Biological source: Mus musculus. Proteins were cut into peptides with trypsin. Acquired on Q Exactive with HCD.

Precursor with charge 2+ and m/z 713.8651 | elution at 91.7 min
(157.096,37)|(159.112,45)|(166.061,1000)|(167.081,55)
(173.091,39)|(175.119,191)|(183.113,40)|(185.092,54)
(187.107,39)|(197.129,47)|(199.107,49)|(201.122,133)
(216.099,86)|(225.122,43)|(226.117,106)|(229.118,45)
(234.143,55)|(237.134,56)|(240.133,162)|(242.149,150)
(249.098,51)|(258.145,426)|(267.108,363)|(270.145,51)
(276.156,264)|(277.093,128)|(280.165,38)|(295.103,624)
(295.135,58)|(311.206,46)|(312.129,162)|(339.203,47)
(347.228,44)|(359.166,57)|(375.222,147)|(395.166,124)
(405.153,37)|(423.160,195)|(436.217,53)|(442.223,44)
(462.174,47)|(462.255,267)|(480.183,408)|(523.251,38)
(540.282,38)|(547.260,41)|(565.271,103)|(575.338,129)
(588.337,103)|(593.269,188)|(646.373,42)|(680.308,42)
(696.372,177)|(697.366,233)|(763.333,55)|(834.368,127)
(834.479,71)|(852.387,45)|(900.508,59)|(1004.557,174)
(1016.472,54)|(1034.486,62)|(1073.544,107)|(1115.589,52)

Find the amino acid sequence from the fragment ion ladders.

Precursor m/z = 713.8651, charge = 2+, neutral mass = 1425.716 Da.

The y ions, taken from the C-terminus, build up from water plus a proton (19.018):
y2 276.156: +257.138 = a gap (could be E + K, or R + T, in either order)
y3 375.222: +99.066 = V
y4 462.255: +87.033 = S
y5 575.338: +113.083 = L/I
y6 646.373: +71.035 = A
y(n) 1004.557: +358.184 = unidentified residues
The whole peptide (MH+) lies 422.17 above the last y ion, matching unidentified residues

The b-ion series, read from the N-terminus, with a start of 1.007 (one proton):
b1 166.061: +165.054 = H with the terminal +27.99
b2 295.103: +129.042 = E
b3 423.160: +128.057 = Q
b4 480.183: +57.023 = G
b5 593.269: +113.086 = L/I
b6 680.308: +87.039 = S
b8 852.387: +172.079 = a gap (could be A + T, in either order)

Across the two ladders, b 680.308 to the complement of y 646.373: 101.05 = T

Partial sequence: (fo)-HEQGLSTALSV[257.138]. L is written for L/I.

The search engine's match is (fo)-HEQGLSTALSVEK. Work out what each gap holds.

EK accounts for the 257.138 gap (calc. 257.138).
The whole peptide comes to 1425.710 Da, against 1425.716 measured.

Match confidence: 90%
Marked peaks: 276.156 (y2) | 375.222 (y3) | 462.255 (y4) | 575.338 (y5) | 646.373 (y6) | 1004.557 (y10) | 166.061 (b1) | 295.103 (b2) | 423.160 (b3) | 480.183 (b4) | 593.269 (b5) | 680.308 (b6) | 852.387 (b8) | 258.145 (y2-H2O) | 1115.589 (y11-NH3) | 277.093 (b2-H2O) | 405.153 (b3-H2O) | 462.174 (b4-H2O) | 763.333 (b7-H2O) | 834.368 (b8-H2O) | 1034.486 (b10-H2O) | 267.108 (a2) | 395.166 (a3) | 565.271 (a5) | 159.112 (int SV-CO) | 173.091 (int TA) | 183.113 (int LS-H2O) | 187.107 (int SV) | 201.122 (int LS) | 229.118 (int VE)